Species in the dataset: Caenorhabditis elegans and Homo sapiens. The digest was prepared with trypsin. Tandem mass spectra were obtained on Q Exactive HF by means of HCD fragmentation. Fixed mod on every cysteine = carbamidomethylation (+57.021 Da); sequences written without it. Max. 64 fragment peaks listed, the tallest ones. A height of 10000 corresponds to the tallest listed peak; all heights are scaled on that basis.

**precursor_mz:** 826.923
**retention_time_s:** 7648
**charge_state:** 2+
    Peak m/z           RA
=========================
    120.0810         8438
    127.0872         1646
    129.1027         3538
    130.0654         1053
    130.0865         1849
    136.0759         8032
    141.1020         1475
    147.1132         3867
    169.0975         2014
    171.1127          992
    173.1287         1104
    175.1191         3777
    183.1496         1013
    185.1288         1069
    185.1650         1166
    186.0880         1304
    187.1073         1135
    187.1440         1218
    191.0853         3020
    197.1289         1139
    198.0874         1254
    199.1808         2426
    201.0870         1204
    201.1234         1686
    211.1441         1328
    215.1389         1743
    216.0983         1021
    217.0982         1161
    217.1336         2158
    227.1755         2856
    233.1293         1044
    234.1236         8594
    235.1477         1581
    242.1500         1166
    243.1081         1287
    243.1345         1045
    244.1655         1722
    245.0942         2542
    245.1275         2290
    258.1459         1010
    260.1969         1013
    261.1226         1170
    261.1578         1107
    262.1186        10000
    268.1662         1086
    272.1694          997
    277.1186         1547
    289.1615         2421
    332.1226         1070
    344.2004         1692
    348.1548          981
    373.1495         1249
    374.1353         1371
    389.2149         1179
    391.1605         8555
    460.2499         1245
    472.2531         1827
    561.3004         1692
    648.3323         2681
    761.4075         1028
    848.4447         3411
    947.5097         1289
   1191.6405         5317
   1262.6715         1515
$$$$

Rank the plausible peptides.
NFEAPFVSLSTANQK
Probability: 99%
Lower-ranked matches: n/a

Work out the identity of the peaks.
120.08 immonium F; 129.10 y1-H2O; 130.09 y1-NH3; 141.10 internal AP-CO; 147.11 y1; 169.10 internal AP; 173.13 internal SL-CO; 186.09 internal AN; 187.11 internal VS; 201.09 internal EA; 201.12 internal SL; 217.13 internal PF-CO; 234.12 a2; 243.11 internal NQ; 245.09 b2-NH3; 245.13 internal PF; 258.15 y2-NH3; 262.12 b2; 277.12 internal FE; 348.15 internal FEA; 373.15 b3-H2O; 374.14 b3-NH3; 389.21 y3; 391.16 b3; 460.25 y4; 561.30 y5; 648.33 y6; 761.41 y7; 848.44 y8; 947.51 y9; 1191.64 y11; 1262.67 y12

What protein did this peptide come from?
Sorting nexin-17 homolog (snx-17, Q19532, Caenorhabditis elegans), residues 261 to 275.

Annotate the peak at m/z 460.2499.
Ion y4 is the peak at m/z 460.2499: the last 4 residues (ANQK), charge 1+.